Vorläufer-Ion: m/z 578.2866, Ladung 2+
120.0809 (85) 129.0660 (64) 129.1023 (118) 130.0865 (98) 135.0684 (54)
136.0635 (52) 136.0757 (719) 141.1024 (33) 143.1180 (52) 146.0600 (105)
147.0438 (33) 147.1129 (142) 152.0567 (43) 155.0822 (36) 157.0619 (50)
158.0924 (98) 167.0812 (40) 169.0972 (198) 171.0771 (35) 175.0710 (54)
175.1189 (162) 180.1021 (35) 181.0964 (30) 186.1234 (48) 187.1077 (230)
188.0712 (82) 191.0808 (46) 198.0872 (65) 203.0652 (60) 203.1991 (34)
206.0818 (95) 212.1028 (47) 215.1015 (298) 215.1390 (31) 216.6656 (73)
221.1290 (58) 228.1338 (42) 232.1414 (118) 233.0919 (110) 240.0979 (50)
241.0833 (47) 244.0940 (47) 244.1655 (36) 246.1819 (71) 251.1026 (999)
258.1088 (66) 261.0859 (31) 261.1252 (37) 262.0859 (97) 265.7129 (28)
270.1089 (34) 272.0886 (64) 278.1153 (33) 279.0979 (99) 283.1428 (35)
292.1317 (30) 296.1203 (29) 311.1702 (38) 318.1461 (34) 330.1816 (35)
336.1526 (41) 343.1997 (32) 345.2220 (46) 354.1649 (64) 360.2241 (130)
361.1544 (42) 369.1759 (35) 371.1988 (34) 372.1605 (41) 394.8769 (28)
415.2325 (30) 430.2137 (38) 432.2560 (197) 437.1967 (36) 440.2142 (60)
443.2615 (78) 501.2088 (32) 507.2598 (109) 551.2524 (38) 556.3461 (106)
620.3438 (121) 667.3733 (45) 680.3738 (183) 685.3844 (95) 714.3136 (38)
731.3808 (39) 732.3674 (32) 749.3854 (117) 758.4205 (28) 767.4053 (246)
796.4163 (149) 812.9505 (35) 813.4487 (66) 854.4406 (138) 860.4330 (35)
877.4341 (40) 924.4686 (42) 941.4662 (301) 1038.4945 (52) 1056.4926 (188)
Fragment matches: 120.0809 imm(F), 158.0924 y1-NH3, 175.1189 y1, 187.1077 a2, 215.1015 b2, 232.1414 y2, 318.1461 internal STF-H2O, 336.1526 internal STF, 345.2220 y3, 415.2325 y4-NH3, 432.2560 y4, 680.3738 y6, 749.3854 y7-H2O, 767.4053 y7, 854.4406 y8, 941.4662 y9, 1038.4945 y10-H2O, 1056.4926 y10
Best candidate: VDSSSTFSLGR
Confidence: 99%
Close rivals: -
PTMs: none
Elemental formula: C48H78N14O19
Calculated monoisotopic mass: 1154.5568 Da
Precursor mass error: +1.6 ppm
Cleavages seen: 9 of 10
Taxon: Planoprotostelium fungivorum
Order taken from the database: T6-F7

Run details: The study's record names Lodderomyces parapsilosis and Planoprotostelium fungivorum. Sample details: material: amoeba trophozoite cytoplasmic granules; medium: 2 mM phosphate buffer with Candida parapsilosis as food; extract: 2% acetic acid extract of membrane pellet, 10 kDa concentrated. Proteins were subjected to digestion with trypsin. Acquisition was done on Q Exactive HF.